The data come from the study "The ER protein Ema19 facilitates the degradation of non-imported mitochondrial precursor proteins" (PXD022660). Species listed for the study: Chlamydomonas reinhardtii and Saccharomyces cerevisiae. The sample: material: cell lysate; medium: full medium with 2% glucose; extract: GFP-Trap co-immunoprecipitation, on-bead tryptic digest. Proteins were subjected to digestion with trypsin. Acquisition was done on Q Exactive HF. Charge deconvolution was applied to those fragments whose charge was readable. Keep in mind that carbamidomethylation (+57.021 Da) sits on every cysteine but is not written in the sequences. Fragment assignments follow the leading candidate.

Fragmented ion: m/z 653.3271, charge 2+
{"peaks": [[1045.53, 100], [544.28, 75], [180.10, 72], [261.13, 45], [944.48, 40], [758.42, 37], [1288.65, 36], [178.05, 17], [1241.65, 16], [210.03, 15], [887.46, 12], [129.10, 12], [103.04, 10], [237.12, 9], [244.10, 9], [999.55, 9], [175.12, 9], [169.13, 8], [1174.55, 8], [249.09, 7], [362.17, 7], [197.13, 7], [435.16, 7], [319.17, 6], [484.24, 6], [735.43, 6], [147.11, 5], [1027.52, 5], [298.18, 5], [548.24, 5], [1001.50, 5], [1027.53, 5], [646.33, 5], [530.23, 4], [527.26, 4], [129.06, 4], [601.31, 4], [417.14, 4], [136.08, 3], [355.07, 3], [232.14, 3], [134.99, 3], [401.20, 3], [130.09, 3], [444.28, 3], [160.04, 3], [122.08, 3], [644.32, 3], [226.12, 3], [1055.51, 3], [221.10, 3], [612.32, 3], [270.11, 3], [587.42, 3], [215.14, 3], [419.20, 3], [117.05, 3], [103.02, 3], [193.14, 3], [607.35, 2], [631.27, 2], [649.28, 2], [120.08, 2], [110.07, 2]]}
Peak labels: 175.12 is y1 +R, 232.14 is y2 +G, 319.17 is y3 +S, 544.28 is y5 +PQ, 758.42 is y7 +LT, 887.46 is y8 +E, 944.48 is y9 +G, 1045.53 is y10 +T, 261.13 is b2 +IM[+15.9949], 362.17 is b3 +T, 419.20 is b4 +G, 548.24 is b5 +E, 527.26 is y5-NH3, 1027.52 is y10-H2O, 1174.55 is y11-H2O, 197.13 is b2-CH4SO, 298.18 is b3-CH4SO, 484.24 is b5-CH4SO, 530.23 is b5-H2O, 644.32 is p-H2O++, 215.14 is internal-LT, 221.10 is internal-M[+15.9949]T-CO, 226.12 is internal-PQ, 249.09 is internal-M[+15.9949]T, 435.16 is internal-M[+15.9949]TGE
Plausible peptides:
1. IM[+15.9949]TGELTPQSGR: secure, 98%
Molecular formula: C53H92N16O20S
Precursor mass error: +0.2 ppm
Intensity explained: 57%
Cleavages seen: 8 of 11
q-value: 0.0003
Measured neutral mass: 1304.640 Da
Order not shown by the fragments: I1-M2, L6-T7, P8-Q9